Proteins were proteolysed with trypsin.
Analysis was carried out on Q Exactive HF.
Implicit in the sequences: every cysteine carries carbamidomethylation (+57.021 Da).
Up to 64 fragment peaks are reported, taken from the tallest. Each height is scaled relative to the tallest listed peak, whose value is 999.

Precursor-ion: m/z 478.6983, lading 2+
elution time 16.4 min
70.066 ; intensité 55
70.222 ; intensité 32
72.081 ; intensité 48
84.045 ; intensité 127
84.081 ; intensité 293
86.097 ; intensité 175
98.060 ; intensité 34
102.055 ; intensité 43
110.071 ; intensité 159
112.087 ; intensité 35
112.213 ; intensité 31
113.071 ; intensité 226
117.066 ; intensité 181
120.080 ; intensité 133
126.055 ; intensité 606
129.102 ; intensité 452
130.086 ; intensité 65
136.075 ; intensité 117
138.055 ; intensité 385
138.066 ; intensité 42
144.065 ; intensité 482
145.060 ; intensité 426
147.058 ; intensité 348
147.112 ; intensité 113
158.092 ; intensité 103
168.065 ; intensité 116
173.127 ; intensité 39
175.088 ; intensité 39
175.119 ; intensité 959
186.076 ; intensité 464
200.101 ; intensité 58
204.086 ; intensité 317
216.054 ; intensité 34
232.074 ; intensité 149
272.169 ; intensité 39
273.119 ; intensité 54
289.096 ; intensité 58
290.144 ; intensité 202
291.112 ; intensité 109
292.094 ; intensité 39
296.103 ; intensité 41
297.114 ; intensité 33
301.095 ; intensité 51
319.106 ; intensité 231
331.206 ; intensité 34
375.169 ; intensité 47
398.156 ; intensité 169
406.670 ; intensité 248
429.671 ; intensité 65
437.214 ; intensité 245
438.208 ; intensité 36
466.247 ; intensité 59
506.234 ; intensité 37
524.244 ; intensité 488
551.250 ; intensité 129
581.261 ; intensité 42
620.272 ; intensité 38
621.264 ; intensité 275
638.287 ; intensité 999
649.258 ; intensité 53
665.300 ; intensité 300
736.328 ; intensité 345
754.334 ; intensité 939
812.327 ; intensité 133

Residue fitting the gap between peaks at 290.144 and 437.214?
Measured gap 147.070 versus residue mass 147.068: a match to phenylalanine (F).

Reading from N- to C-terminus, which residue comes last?
Arginine (R).

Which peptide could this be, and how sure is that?
SGM(+15.99)NNFDR - 99%

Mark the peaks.
112.09 [imm R-NH3], 117.07 [a(2)], 120.08 [imm F], 145.06 [b(2)], 158.09 [y(1)-NH3], 175.12 [y(1)], 273.12 [y(2)-NH3], 290.14 [y(2)], 292.09 [b(3)], 319.11 [int(GM(+15.99)N)], 398.16 [y(6)-NH3 2+], 406.67 [y(6) 2+], 437.21 [y(3)], 551.25 [y(4)], 665.30 [y(5)], 812.33 [y(6)]

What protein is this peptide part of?
Uncharacterized protein (A0A7M7IX93), residues 565 to 572.

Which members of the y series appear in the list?
y1, y2, y3, y4, y5 and y6.

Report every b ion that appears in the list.
b2 and b3.